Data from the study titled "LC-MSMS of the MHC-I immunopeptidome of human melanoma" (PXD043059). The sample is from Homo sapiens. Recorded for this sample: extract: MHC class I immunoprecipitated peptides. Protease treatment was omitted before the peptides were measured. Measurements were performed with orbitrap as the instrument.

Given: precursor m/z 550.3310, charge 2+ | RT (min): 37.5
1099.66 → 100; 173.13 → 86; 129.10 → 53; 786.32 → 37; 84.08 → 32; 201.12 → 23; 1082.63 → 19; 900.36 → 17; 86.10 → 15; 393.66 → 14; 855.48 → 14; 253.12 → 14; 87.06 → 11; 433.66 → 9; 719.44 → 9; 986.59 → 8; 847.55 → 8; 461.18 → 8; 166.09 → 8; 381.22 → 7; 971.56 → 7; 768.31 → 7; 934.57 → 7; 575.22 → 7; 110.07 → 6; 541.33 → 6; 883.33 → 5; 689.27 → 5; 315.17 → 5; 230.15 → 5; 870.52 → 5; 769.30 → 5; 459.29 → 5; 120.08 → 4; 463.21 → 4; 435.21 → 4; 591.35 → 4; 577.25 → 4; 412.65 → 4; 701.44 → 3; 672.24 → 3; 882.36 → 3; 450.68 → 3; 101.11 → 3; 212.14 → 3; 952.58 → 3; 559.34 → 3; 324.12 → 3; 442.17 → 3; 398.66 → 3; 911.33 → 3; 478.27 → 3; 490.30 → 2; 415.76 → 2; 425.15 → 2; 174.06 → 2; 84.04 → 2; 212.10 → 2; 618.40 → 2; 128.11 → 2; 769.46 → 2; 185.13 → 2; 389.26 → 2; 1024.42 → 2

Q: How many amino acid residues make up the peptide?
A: Number of residues: 9.

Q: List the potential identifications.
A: KTTKFIKSF
ID confidence: 99%
Not ruled out: none found

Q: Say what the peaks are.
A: 166.09 y1 | 253.12 y2 | 381.22 y3 | 769.46 y6 | 870.52 y7 | 971.56 y8 | 230.15 b2 | 459.29 b4 | 719.44 b6 | 847.55 b7 | 934.57 b8 | 212.14 b2-H2O | 701.44 b6-H2O | 415.76 b7-NH3++ | 101.11 a1 | 541.33 precursor-H2O++ | 1099.66 precursor | 84.08 Imm-K-NH3 | 86.10 Imm-L/I | 120.08 Imm-F

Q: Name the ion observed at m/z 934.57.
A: At m/z 934.57: b8, corresponding to the first 8 residues (KTTKFIKS), charge 1+.

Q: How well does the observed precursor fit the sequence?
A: A theoretical m/z of 550.3291 puts the error at +3.4 ppm.

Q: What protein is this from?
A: Exportin-2 (CSE1L, P55060), residues 782 to 790.

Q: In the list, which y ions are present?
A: y1, y2, y3, y6, y7 and y8.